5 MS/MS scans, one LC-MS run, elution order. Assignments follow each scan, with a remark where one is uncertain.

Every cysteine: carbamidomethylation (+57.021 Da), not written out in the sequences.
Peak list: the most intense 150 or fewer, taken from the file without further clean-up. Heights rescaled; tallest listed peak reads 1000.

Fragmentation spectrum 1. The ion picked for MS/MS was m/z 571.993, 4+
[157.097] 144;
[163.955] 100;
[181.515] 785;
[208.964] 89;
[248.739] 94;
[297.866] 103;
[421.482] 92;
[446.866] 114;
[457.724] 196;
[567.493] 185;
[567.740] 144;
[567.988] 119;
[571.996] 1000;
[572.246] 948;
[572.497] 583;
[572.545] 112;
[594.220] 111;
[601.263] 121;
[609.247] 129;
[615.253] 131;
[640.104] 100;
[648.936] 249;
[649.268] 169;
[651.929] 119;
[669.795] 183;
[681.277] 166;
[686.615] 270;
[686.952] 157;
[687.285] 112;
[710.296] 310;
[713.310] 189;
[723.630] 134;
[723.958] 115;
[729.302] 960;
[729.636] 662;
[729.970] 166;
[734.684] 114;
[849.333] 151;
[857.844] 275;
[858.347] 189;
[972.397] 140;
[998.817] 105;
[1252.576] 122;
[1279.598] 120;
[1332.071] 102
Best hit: VGANTQCESHGDDEGRDNAPR, 0.90
Order taken from the database: T5-Q6, C7-E8, G11-D13, E14-R21
Labelled peaks:
457.724,y8(2+)
601.263,y11(2+)
669.795,y12(2+)
446.866,y12(3+)
713.310,y13(2+)
857.844,y15(2+)
972.397,y17(2+)
686.615,y18(3+)
710.296,y19(3+)
729.302,y20(3+)
157.097,b2
849.333,y15-NH3(2+)
567.493,precursor-H2O(4+)
567.740,precursor-NH3(4+)
571.996,precursor(4+)
567.988,precursor-NH3(4+) 13C
572.246,precursor(4+) 13C
572.497,precursor(4+) 13C2
686.952,y18(3+) 13C
687.285,y18(3+) 13C2
729.636,y20(3+) 13C
729.970,y20(3+) 13C2
858.347,y15(2+) 13C

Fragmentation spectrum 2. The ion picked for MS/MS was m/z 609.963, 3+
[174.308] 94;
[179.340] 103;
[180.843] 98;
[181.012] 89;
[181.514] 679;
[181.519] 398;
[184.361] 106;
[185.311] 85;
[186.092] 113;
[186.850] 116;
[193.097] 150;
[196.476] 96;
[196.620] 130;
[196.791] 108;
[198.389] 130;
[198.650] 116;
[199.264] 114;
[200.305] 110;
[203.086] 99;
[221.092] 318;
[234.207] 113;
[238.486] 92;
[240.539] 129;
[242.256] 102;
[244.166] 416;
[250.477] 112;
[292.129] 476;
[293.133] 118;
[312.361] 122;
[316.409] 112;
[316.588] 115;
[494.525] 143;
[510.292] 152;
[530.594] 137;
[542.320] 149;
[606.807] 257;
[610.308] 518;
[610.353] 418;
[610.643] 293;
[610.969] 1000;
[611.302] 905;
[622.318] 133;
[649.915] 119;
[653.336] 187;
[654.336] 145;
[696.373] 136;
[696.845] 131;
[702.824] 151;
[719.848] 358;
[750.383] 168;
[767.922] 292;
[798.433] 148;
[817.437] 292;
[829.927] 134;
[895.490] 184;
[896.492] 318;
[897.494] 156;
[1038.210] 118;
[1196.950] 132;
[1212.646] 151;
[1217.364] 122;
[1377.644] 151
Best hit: GYAVPDDGSAPPQLTDPK, 0.90
Order taken from the database: G1-Y2, V4-A10, P12-D16, P17-K18
Labelled peaks:
244.166,y2
798.433,y7
895.490,y8
221.092,b2
292.129,b3
193.097,a2
293.133,b3 13C

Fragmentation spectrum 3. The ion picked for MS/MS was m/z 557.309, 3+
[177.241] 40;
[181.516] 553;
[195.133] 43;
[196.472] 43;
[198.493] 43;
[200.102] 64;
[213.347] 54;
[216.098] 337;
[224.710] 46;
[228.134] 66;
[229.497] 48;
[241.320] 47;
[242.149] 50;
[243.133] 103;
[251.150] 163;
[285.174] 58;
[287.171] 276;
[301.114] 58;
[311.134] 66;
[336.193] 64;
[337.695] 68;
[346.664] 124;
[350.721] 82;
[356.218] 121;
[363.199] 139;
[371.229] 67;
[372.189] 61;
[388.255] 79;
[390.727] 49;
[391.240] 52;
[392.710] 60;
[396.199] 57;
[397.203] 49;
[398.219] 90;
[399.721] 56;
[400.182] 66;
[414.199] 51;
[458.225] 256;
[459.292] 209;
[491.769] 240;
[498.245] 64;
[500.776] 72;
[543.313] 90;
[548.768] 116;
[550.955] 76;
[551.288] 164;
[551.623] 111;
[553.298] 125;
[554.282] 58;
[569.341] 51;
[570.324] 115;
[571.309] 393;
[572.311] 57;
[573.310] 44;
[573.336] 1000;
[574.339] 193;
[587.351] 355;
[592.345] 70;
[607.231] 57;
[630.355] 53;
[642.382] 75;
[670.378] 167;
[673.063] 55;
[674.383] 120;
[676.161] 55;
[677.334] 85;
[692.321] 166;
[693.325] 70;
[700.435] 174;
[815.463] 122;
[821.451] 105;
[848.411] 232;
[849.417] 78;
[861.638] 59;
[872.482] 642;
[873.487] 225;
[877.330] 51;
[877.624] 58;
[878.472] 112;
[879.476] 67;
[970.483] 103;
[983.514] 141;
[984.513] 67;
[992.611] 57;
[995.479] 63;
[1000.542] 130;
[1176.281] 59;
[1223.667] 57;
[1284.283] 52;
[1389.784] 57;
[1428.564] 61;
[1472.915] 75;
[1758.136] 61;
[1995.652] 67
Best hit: SQLELVQGDIQAQIK, 0.99
Order taken from the database: S1-Q2, L3-E4, Q13-K15
Labelled peaks:
388.255,y3
459.292,y4
587.351,y5
700.435,y6
350.721,y6(2+)
815.463,y7
872.482,y8
1000.542,y9
500.776,y9(2+)
216.098,b2
458.225,b4
571.309,b5
670.378,b6
970.483,b9
371.229,y3-NH3
570.324,y5-NH3
399.721,y7-NH3(2+)
983.514,y9-NH3
491.769,y9-H2O(2+)
553.298,b5-H2O
554.282,b5-NH3
543.313,a5
642.382,a6
301.114,internal QGD
356.218,internal LEL
400.182,internal VQGD
414.199,internal QGDI
572.311,b5 13C
573.310,b5 13C2
873.487,y8 13C
984.513,y9-NH3 13C

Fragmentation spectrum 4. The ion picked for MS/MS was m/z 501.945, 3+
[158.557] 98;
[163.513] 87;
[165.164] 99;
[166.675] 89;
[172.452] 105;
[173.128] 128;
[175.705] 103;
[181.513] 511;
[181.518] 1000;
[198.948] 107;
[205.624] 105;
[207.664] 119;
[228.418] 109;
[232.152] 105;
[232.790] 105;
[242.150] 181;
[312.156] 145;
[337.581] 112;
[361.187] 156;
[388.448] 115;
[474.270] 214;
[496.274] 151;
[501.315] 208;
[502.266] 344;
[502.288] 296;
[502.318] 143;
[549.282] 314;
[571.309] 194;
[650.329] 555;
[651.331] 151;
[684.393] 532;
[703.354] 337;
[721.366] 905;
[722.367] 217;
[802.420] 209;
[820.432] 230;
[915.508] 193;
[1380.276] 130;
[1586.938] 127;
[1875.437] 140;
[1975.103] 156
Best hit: VTELQLVATCLTR, 0.90
Order taken from the database: V1-Q5, C10-R13
Labelled peaks:
549.282,y4
650.329,y5
721.366,y6
361.187,y6(2+)
820.432,y7
571.309,b5
684.393,b6
703.354,y6-H2O
802.420,y7-H2O
915.508,y8-H2O
312.156,b3-H2O
173.128,a2
496.274,precursor-NH3(3+)
242.150,internal LQ
651.331,y5 13C
722.367,y6 13C

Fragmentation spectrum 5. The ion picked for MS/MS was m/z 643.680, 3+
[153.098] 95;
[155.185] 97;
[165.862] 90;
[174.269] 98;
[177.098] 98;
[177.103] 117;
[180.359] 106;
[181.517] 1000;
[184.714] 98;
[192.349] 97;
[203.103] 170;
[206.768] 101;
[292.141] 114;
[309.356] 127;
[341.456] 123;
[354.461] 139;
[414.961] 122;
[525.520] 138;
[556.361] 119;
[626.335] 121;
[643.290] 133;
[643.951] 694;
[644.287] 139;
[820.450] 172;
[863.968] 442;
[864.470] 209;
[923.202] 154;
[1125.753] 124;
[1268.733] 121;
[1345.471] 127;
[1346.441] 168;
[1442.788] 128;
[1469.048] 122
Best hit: TTSILCLAHQLLGPNYK, 0.60; or something unlisted, 0.40
Labelled peaks:
820.450,y14(2+)
863.968,y15(2+)
203.103,b2
864.470,y15(2+) 13C

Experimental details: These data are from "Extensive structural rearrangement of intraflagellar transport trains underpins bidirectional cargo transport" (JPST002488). The sample analysed here came from Chlamydomonas reinhardtii. The study determines the structure of retrograde intraflagellar transport trains in Chlamydomonas cilia using cryo-electron tomography and in situ cross-linking mass spectrometry. Cilia from a temperature-sensitive dynein-2 mutant, shifted to the restrictive temperature to enrich retrograde trains, were cross-linked with DSSO during deciliation. Size-exclusion fractions of the digest were analysed by LC-MS in two independent preparations. Sample details: strain: CC-4422 (dhc1b-3, mt+); genotype: dhc1b-3 temperature-sensitive dynein-2 heavy chain mutant; material: cilia; treatment: 34 °C for 10 hours, in situ DSSO cross-linking; medium: Tris-acetate-phosphate (TAP); extract: DSSO cross-linked peptides, size exclusion chromatography fraction; fraction: SEC C4. The sample was digested using trypsin. The data come from Orbitrap Eclipse.